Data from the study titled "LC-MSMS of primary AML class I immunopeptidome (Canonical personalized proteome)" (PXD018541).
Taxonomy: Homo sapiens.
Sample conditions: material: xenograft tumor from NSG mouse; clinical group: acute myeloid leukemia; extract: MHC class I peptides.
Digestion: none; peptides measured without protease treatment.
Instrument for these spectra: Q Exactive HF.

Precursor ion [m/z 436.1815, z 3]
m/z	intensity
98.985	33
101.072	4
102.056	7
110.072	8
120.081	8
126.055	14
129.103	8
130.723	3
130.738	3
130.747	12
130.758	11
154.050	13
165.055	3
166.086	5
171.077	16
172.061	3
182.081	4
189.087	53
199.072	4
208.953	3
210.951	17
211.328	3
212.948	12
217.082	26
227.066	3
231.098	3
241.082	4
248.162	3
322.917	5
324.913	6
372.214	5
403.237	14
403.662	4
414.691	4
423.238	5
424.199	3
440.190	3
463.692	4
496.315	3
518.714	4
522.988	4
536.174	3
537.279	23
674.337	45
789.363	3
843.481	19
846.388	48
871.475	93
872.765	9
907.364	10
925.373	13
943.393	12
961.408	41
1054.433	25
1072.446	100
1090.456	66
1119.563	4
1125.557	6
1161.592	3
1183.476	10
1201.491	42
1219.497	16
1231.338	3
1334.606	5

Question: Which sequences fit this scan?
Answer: SEEDGDHNRTF 0.99

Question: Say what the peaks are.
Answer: 102.056 immonium E, 110.072 immonium H, 120.081 immonium F, 166.086 y1, 189.087 a2, 199.072 b2-H2O, 217.082 b2, 414.691 y7-H2O++, 423.238 y3, 537.279 y4, 674.337 y5, 789.363 y6, 846.388 y7, 943.393 y8-H2O, 961.408 y8, 1072.446 y9-H2O, 1090.456 y9, 1201.491 y10-H2O, 1219.497 y10

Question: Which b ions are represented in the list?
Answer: b2.

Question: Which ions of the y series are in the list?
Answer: y1, y3, y4, y5, y6, y7, y8, y9 and y10.

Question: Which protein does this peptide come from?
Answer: E3 ubiquitin-protein ligase MARCHF7 (MARCHF7, Q9H992), residues 691 to 701.

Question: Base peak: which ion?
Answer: The annotation at m/z 1072.446 is y9-H2O, which stands for the last 9 residues (EDGDHNRTF), charge 1+ after loss of water.